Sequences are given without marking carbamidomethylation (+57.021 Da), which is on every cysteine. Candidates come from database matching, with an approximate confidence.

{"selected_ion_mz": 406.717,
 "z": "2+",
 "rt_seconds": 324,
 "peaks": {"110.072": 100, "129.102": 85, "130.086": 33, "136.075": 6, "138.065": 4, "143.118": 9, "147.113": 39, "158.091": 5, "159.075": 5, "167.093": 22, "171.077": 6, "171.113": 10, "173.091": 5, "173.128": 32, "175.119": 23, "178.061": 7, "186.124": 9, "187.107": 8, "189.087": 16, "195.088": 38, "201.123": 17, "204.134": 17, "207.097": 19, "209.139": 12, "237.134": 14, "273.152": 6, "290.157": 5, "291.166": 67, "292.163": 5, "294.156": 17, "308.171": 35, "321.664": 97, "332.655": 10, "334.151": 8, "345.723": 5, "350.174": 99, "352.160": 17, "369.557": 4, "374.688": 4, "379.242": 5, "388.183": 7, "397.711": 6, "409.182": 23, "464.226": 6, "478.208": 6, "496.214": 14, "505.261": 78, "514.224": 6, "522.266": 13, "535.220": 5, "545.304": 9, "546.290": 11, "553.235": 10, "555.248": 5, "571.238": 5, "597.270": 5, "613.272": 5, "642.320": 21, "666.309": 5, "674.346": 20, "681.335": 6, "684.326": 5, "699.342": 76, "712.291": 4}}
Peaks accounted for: [(110.072, "immonium H"), (129.102, "y1-H2O"), (130.086, "y1-NH3"), (143.118, "a2"), (147.113, "y1"), (171.113, "b2"), (186.124, "y2-H2O"), (187.107, "y2-NH3"), (195.088, "y4-NH3 2+"), (204.134, "y2"), (209.139, "internal HV-CO"), (237.134, "internal HV"), (291.166, "y3"), (294.156, "internal GHV"), (308.171, "b3"), (321.664, "y6 2+"), (350.174, "y7 2+"), (352.160, "internal HVD"), (388.183, "y4-H2O"), (397.711, "p-H2O 2+"), (409.182, "internal GHVD"), (505.261, "y5"), (522.266, "b5"), (642.320, "y6"), (681.335, "y7-H2O"), (699.342, "y7")]
Match: IGHVDSGK (confidence 99%)
Mods: none
Calculated mass: 811.4188 Da
Explained intensity: 73%
Backbone bonds with an ion: 6 of 7
Protein match: Elongation factor 1-alpha (TEF1, P02994)
Organism: Saccharomyces cerevisiae
Peptide ends: one end was not made by the enzyme
Order not fixed by the main ion series: V4-D5

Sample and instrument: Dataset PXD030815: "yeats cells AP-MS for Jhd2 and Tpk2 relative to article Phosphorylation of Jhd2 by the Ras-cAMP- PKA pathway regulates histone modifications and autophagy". Derived from Saccharomyces cerevisiae. Protease for the digest: trypsin. Spectra were recorded on Q Exactive HF using HCD fragmentation.